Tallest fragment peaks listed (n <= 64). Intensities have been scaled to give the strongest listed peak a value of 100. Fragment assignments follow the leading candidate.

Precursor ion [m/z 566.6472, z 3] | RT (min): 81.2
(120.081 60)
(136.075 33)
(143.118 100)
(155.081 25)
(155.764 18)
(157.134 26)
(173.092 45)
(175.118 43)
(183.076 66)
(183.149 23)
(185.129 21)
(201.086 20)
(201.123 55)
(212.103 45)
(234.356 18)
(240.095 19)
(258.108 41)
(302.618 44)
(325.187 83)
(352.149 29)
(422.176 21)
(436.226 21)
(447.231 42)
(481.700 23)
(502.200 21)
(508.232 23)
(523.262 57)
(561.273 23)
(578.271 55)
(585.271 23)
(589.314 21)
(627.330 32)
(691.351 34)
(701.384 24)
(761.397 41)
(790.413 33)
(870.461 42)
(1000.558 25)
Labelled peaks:
  157.134 a2
  175.118 y1
  185.129 b2
  447.231 y4
  578.271 y5
  627.330 b6
  691.351 y6
  790.413 y7
  1000.558 y9
Interpretation: ALEAELAPIVIMASNR
How sure: 99%
PTMs: none; Elemental formula: C74H128N20O23S; Intensity explained: 23%; Bond coverage: 8 of 15; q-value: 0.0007; Taxon: Aspergillus brasiliensis; Order not fixed by the main ion series: A1-L2, E3-L6, P8-I9, A13-N15

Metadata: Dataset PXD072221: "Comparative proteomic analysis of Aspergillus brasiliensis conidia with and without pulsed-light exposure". Material from Aspergillus brasiliensis CBS 101740 was analysed. Sample details: strain: CBS 101740; material: conidia; treatment: pulsed light; dose: 1.24 J/cm2. Digestion protease: trypsin. Analysis was carried out on Q Exactive HF.